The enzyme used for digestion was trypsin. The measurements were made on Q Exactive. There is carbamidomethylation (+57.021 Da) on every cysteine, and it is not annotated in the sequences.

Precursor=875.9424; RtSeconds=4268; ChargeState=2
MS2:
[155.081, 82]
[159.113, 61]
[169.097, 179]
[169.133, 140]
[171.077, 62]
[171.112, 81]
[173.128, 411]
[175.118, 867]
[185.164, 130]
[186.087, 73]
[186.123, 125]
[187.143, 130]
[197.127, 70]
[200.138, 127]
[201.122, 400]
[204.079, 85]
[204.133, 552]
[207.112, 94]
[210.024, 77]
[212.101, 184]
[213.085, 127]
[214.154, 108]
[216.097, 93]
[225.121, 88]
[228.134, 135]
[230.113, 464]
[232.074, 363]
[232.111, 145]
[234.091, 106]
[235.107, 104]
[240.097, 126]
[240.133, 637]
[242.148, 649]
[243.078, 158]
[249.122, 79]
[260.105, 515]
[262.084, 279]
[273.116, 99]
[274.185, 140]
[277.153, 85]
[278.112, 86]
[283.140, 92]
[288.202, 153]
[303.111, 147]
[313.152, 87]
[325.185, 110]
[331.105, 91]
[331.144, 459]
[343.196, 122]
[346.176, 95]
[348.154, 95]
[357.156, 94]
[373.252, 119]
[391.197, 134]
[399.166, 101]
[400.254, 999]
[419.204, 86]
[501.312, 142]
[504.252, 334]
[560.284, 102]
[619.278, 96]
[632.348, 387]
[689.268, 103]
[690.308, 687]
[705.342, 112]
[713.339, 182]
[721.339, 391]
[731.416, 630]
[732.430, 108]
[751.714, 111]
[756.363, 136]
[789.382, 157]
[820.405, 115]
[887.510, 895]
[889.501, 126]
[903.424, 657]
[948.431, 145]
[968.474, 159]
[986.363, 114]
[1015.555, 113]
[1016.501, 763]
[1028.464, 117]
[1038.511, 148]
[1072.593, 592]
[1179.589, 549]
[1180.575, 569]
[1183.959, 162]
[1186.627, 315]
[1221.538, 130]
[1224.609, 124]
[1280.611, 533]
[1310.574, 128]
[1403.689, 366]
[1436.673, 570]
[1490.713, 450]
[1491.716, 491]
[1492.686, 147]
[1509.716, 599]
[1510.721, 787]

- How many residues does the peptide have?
  It contains 16 residues.

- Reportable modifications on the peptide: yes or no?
  No, there is none to report.

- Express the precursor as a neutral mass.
  1749.870 Da, obtained as 2 × (m/z − 1.00728).

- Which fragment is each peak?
  y1 +R at 175.12; y5 at 504.25; y6 +D at 619.28; y7 +A at 690.31; y8 +V at 789.38; y9 +N at 903.42; y10 +L at 1016.50; y11 +Y at 1179.59; y12 +T at 1280.61; y14 +TQ at 1509.72; b2 +IQ at 242.15; b3 +T at 343.20; y14-H2O at 1491.72; y14-NH3 at 1492.69; b2-NH3 at 225.12; b3-H2O at 325.19; a2 at 214.15; int SGA at 216.10; int YLN at 391.20; y14 M+1 at 1510.72

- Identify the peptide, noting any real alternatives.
  IQTQTYLNVADNSGAR (prob. 99%)

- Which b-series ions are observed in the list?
  b2 and b3.